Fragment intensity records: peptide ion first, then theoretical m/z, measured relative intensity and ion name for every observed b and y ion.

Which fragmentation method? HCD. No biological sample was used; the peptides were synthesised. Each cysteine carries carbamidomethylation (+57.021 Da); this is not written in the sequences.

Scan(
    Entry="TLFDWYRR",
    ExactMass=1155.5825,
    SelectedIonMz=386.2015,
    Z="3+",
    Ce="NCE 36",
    ms2=[(175.119, 51, "y1"), (215.139, 6, "b2"), (247.645, 5, "y3^2"), (331.220, 3, "y2"), (340.685, 100, "y4^2"), (398.198, 15, "y5^2"), (471.733, 41, "y6^2"), (494.283, 6, "y3"), (528.275, 9, "y7^2"), (680.363, 5, "y4"), (795.390, 2, "y5")]
)

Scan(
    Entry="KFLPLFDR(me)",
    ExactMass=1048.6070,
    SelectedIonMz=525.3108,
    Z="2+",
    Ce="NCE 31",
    ms2=[(189.135, 13, "y1"), (276.171, 8, "b2"), (331.187, 9, "y5^2"), (387.729, 4, "y6^2"), (389.255, 19, "b3"), (451.230, 3, "y3"), (564.314, 4, "y4"), (661.367, 100, "y5"), (774.451, 35, "y6"), (921.519, 28, "y7")]
)

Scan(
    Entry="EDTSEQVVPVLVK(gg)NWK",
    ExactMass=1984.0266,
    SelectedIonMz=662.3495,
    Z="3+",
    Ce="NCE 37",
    ms2=[(147.113, 15, "y1"), (245.077, 18, "b2"), (333.192, 15, "y2"), (346.124, 10, "b3"), (394.724, 2, "y5^2"), (433.157, 5, "b4"), (447.235, 36, "y3"), (451.266, 3, "y6^2"), (549.327, 23, "y8^2"), (562.199, 15, "b5"), (689.373, 72, "y4"), (690.258, 31, "b6"), (788.441, 55, "y5"), (888.395, 5, "b8"), (901.525, 70, "y6"), (1000.594, 20, "y7"), (1097.647, 100, "y8"), (1196.715, 8, "y9")]
)

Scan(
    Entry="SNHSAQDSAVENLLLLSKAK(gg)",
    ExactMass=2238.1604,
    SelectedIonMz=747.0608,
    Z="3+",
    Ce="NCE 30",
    ms2=[(261.156, 24, "y1"), (332.193, 29, "y2"), (339.141, 5, "b3"), (414.168, 3, "b8^2"), (426.173, 7, "b4"), (449.686, 17, "b9^2"), (460.288, 33, "y3"), (497.210, 5, "b5"), (499.220, 17, "b10^2"), (547.320, 81, "y4"), (563.742, 21, "b11^2"), (620.763, 46, "b12^2"), (625.269, 10, "b6"), (660.404, 91, "y5"), (677.305, 63, "b13^2"), (733.847, 13, "b14^2"), (740.296, 10, "b7"), (773.488, 100, "y6"), (790.389, 3, "b15^2"), (827.328, 7, "b8"), (886.572, 55, "y7"), (898.365, 39, "b9"), (990.013, 2, "b19^2"), (997.433, 24, "b10"), (999.656, 7, "y8"), (1113.699, 7, "y9"), (1126.476, 14, "b11"), (1240.519, 16, "b12"), (1353.603, 7, "b13"), (1466.687, 2, "b14")]
)

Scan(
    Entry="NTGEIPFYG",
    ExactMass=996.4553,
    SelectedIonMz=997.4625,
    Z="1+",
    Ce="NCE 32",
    ms2=[(216.098, 55, "b2"), (239.103, 29, "y2"), (273.119, 17, "b3"), (386.171, 17, "y3"), (402.162, 100, "b4"), (483.224, 95, "y4"), (515.246, 10, "b5"), (596.308, 5, "y5")]
)

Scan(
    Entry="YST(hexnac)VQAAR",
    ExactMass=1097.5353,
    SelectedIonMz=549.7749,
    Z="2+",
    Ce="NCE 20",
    ms2=[(175.119, 17, "y1"), (246.156, 25, "y2"), (251.103, 100, "b2"), (317.193, 33, "y3"), (445.252, 92, "y4"), (544.320, 58, "y5"), (848.447, 25, "y6")]
)